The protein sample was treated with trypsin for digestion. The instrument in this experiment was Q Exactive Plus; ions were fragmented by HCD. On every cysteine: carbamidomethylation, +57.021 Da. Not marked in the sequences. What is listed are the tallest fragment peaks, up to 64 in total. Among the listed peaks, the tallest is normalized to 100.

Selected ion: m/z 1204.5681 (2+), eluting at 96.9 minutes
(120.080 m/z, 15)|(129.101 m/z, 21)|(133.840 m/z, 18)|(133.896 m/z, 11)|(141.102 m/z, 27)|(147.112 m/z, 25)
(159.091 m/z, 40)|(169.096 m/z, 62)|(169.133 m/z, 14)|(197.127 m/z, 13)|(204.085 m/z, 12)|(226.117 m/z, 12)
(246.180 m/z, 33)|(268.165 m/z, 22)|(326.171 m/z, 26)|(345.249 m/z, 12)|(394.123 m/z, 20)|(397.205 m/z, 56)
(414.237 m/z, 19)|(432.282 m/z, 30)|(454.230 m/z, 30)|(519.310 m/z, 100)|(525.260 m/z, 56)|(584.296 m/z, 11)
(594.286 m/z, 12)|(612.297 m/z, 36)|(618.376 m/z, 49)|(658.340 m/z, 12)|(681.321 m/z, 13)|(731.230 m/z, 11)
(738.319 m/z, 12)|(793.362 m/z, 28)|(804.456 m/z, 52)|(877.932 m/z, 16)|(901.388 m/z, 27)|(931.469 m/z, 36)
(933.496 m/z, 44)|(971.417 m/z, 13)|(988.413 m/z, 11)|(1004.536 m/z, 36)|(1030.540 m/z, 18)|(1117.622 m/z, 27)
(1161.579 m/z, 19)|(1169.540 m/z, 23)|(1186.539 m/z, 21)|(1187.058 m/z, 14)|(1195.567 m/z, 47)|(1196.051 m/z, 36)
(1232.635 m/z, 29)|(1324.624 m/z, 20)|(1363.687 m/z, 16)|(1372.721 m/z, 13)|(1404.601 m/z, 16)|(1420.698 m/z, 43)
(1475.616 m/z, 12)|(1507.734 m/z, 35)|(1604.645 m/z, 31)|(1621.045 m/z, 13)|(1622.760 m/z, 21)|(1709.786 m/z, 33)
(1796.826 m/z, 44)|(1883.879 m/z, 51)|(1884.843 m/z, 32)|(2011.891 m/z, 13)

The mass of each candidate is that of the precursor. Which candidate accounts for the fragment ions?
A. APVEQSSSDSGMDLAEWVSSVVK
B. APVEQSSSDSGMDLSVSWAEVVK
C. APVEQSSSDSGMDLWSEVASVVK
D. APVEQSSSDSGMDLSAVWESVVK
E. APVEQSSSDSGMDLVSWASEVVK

Answer: A

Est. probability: 0.99
Ions assigned: 519.310 y5, 169.096 b2, 525.260 b5, 397.205 b4, 804.456 y7, 1883.879 y18, 618.376 y6, 1195.567 prec-H2O 2+, 933.496 y8, 1796.826 y17, 1420.698 y13, 159.091 imm(W), 612.297 b6, 1196.051 prec-NH3 2+, 1004.536 y9, 1507.734 y14, 1709.786 y16, 246.180 y2, 1604.645 b16, 454.230 internal PVEQ, 432.282 y4, 1232.635 y11, 1117.622 y10, 901.388 b9, 141.102 a2, 326.171 internal PVE, 147.112 y1, 268.165 b3, 1622.760 y15, 129.101 y1-H2O, 1404.601 b14, 1363.687 y12, 169.133 internal PV-CO, 197.127 internal PV, 2011.891 y19, 681.321 b7-H2O, 345.249 y3, 594.286 b6-H2O, 1475.616 b15, 988.413 b10, 584.296 a6